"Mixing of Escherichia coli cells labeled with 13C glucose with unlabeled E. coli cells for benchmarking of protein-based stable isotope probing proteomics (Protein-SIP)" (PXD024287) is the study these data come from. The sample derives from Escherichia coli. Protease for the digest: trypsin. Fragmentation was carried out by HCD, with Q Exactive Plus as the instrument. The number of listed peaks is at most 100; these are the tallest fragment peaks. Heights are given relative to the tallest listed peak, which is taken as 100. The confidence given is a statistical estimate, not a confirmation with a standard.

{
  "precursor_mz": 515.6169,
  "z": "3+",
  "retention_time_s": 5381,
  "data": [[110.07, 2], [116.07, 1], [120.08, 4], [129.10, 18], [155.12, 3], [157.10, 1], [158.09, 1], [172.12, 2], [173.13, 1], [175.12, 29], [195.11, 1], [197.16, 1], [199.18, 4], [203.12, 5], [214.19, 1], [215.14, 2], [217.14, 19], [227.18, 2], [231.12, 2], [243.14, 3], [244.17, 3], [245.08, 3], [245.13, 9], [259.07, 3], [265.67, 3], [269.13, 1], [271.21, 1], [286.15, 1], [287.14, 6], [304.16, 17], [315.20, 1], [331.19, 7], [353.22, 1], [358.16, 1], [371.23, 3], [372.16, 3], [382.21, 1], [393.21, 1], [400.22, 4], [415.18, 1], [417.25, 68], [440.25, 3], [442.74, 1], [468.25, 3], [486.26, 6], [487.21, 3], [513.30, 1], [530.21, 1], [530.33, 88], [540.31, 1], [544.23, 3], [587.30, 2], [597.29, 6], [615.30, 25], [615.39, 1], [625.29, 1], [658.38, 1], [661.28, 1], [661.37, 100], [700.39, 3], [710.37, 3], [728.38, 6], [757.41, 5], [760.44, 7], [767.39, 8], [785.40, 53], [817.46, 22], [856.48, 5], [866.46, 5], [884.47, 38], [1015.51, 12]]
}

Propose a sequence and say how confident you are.
- KLEDELGVMLLER (high)

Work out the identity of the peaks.
129.10 GV-CO internal | 157.10 GV internal | 158.09 y1-NH3 | 175.12 y1 | 199.18 LL-CO internal | 203.12 VM-CO internal | 214.19 a2 | 215.14 LE-CO internal | 217.14 ML-CO internal | 227.18 LL internal | 231.12 VM internal | 243.14 LE internal | 245.08 ED internal | 245.13 ML internal | 265.67 y4++ | 286.15 y2-H2O | 287.14 y2-NH3 | 304.16 y2 | 331.19 y5++ | 353.22 b3-H2O | 358.16 LED internal | 371.23 b3 | 393.21 b7++ | 400.22 y3-NH3 | 415.18 DELG internal | 417.25 y3 | 442.74 b8++ | 468.25 b4-H2O | 486.26 b4 | 487.21 LEDE internal | 513.30 y4-NH3 | 530.33 y4 | 587.30 a5 | 597.29 b5-H2O | 615.30 b5 | 661.37 y5 | 700.39 a6 | 710.37 b6-H2O | 728.38 b6 | 757.41 a7 | 760.44 y6 | 767.39 b7-H2O | 785.40 b7 | 817.46 y7 | 856.48 a8 | 866.46 b8-H2O | 884.47 b8 | 1015.51 b9

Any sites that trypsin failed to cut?
Cleavage was missed after K1, for a total of 1.

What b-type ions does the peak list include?
b3, b4, b5, b6, b7, b8 and b9.